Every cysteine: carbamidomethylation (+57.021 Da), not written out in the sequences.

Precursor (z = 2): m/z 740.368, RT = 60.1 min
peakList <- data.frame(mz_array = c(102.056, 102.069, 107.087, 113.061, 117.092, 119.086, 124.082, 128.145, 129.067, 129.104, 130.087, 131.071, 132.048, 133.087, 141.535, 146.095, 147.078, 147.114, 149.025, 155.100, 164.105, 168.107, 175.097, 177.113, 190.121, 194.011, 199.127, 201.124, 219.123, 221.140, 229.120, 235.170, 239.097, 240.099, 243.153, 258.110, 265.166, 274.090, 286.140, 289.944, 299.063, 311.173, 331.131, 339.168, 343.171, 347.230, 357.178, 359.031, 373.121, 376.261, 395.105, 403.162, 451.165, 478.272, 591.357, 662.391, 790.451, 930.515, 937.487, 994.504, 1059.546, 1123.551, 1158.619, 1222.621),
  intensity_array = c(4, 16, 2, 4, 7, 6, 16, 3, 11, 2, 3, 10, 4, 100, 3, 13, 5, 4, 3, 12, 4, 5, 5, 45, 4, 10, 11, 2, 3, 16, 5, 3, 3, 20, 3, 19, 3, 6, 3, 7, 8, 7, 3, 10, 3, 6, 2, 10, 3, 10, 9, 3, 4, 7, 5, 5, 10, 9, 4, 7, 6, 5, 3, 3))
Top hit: EQVEGM[+15.9949]GAALMSIK
Estimated confidence: 99%
Mods: oxidation on M6
Molecular formula: C61H106N16O22S2
Theoretical neutral mass: 1478.7109 Da
Intensity explained: 24%
Backbone bonds with an ion: 10 of 13
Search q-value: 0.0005
Taxon: Influenza B
Matched peaks: 147.114 = y1, 347.230 = y3, 478.272 = y4, 591.357 = y5, 662.391 = y6, 790.451 = y8, 937.487 = y9, 994.504 = y10, 1123.551 = y11, 1222.621 = y12, 258.110 = b2, 357.178 = b3, 129.104 = y1-H2O, 130.087 = y1-NH3, 930.515 = y10-CH4SO, 1158.619 = y12-CH4SO, 240.099 = b2-H2O, 339.168 = b3-H2O, 102.056 = a1, 286.140 = internal VEG

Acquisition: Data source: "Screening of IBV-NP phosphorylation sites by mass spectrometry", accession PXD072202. Species in the dataset: Influenza B virus and Influenza B virus (B/Yamanashi/61/2008). The study asks how the cellular phosphatase PPM1G regulates influenza virus nucleoprotein (NP) phosphorylation, polymerization and degradation during viral replication. This dataset is a single in-gel digest run used to map phosphorylation sites on influenza B virus NP. The sample: strain: B/Yamanashi/61/2008; extract: in-gel tryptic digest. The peptides result from digestion with trypsin. The mass spectrometer used for acquisition was Q Exactive.